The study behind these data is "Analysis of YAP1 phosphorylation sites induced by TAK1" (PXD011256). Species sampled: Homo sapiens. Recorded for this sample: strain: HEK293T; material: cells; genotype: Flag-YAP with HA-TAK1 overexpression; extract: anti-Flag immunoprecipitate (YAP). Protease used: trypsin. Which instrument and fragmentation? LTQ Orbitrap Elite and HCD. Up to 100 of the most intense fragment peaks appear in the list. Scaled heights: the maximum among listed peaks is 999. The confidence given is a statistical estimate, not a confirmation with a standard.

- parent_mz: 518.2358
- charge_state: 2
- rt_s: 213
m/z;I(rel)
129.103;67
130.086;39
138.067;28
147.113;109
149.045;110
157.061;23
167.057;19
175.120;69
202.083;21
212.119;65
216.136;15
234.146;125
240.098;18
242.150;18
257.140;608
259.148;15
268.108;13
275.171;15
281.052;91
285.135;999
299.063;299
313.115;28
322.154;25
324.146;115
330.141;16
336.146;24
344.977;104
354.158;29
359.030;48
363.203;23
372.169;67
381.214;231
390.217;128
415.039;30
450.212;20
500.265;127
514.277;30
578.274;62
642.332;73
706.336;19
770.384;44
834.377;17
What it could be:
* SNQQQQM(ox)R (highly likely, 90%)
Modified residues: oxidation on M7 | Chemical formula: C38H66N16O16S | Calculated mass: 1034.4563 Da | Error: +0.7 ppm | Bonds covered: 6 of 7 | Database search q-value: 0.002 | Taxon: Homo sapiens | Specificity: one end was not made by the enzyme | Order taken from the database: S1-N2
What each peak is: [(175.12, "y(1)"), (202.08, "b(2)"), (313.12, "b(3)-NH3"), (322.15, "y(2)"), (330.14, "b(3)"), (450.21, "y(3)"), (514.28, "y(4)-CH4SO"), (578.27, "y(4)"), (642.33, "y(5)-CH4SO"), (706.34, "y(5)"), (834.38, "y(6)")]